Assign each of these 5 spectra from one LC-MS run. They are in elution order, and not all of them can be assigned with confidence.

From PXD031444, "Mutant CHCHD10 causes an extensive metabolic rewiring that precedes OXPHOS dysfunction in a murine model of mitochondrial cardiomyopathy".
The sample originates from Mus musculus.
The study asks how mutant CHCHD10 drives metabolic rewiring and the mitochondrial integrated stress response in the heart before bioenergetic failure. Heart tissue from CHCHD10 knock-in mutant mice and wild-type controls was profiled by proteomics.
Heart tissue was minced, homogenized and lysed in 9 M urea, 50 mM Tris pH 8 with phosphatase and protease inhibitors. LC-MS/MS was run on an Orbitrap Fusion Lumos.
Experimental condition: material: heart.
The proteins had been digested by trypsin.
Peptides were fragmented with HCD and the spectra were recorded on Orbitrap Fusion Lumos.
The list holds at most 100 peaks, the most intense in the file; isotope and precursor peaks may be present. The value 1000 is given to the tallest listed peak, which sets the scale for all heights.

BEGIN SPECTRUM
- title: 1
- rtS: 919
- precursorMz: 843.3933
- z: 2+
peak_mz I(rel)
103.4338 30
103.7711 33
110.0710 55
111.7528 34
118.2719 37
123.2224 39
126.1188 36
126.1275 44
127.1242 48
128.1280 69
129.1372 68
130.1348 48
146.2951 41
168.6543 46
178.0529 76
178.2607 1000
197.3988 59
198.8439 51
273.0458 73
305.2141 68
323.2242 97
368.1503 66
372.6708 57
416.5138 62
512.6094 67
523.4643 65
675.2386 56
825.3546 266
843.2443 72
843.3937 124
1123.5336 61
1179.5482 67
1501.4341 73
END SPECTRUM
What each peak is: none made
Assignment: not identified

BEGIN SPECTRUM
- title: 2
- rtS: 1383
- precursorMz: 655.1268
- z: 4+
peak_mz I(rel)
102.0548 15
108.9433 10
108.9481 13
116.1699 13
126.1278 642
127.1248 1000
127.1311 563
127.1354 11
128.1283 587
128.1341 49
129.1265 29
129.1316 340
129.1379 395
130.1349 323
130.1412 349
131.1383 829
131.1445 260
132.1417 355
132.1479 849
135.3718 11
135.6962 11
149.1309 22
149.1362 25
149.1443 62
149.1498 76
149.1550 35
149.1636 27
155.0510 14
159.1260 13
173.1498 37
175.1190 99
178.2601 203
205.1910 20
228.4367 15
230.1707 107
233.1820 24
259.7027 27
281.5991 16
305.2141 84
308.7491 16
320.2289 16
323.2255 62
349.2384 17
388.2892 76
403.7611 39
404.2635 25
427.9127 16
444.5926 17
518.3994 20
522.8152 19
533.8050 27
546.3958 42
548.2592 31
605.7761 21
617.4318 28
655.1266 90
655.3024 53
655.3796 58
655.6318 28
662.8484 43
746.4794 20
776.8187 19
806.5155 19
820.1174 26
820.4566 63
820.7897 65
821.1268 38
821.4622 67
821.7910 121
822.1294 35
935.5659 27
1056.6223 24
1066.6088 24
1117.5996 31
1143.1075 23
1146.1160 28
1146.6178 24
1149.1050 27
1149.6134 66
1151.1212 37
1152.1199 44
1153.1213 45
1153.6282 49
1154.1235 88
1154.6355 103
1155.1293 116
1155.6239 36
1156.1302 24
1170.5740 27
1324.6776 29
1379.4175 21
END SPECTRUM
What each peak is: none made
Assignment: no reliable match

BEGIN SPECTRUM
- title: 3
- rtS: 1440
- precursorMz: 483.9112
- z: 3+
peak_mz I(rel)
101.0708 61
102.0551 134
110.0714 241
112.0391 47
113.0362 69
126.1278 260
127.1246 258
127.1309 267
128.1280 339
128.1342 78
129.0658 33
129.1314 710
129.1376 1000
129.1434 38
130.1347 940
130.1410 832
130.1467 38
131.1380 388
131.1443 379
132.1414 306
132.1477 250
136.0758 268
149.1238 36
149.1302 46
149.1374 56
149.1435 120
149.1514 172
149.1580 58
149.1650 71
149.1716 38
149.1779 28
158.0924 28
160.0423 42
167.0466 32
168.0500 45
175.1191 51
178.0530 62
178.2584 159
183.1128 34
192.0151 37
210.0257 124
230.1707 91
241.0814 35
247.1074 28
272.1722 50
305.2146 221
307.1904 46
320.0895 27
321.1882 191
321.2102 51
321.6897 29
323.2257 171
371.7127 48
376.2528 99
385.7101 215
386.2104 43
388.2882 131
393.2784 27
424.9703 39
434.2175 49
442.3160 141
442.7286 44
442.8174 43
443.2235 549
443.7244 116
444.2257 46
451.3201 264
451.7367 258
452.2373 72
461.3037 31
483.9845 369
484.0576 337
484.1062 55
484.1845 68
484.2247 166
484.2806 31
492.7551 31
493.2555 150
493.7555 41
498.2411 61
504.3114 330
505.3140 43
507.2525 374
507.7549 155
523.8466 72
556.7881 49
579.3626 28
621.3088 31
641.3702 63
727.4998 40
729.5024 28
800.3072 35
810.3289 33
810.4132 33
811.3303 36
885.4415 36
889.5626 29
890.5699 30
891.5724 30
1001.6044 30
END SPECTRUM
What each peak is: none made
Assignment: unassigned

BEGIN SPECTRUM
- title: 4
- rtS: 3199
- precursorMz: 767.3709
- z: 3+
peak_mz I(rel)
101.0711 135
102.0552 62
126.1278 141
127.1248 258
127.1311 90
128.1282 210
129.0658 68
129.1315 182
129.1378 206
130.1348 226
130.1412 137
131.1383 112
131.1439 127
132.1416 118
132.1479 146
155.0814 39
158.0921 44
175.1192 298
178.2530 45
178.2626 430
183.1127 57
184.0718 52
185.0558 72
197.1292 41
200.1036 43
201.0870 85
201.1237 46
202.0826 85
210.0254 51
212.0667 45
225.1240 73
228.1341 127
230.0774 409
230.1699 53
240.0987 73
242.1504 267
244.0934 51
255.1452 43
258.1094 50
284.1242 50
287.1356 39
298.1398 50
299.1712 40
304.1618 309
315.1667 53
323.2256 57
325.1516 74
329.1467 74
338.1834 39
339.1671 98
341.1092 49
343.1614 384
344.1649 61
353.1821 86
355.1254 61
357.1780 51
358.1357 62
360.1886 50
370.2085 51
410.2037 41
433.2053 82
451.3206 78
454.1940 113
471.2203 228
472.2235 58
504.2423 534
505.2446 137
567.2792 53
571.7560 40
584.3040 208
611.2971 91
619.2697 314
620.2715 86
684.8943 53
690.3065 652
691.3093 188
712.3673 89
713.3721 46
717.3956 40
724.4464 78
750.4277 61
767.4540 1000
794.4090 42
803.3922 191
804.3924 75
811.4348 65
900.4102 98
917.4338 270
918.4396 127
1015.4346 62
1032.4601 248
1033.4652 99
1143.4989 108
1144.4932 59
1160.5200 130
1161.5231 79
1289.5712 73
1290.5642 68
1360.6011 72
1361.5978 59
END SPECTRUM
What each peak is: none made
Assignment: none found

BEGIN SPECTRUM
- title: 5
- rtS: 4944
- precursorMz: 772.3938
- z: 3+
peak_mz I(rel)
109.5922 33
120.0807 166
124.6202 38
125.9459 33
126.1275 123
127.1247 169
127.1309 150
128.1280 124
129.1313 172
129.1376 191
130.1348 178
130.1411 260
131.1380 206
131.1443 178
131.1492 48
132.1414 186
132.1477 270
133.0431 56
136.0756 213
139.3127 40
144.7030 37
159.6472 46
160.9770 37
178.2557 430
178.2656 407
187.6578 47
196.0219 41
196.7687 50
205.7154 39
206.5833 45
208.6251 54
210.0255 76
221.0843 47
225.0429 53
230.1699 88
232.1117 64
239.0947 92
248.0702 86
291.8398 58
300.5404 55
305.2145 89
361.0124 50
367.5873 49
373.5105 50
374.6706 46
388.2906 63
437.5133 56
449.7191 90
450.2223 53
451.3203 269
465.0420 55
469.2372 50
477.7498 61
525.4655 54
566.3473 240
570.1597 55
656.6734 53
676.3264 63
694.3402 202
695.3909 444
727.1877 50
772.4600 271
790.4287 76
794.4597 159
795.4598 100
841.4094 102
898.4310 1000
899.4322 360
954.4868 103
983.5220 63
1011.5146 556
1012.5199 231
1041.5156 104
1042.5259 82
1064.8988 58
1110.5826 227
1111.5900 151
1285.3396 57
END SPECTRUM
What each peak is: none made
Assignment: not identified
A peptide near this m/z would explain some peaks: [TMTpro]-EMEFGIVYSC[Carbamidomethyl]VEDK[TMTpro] [z=3] - 451.32 is y1 | 566.35 is y2 | 694.34 is b3 | 695.39 is y3 | 794.46 is y4 | 841.41 is b4 | 898.43 is b5 | 954.49 is y5 | 1011.51 is b6 | 1041.52 is y6 | 1110.58 is b7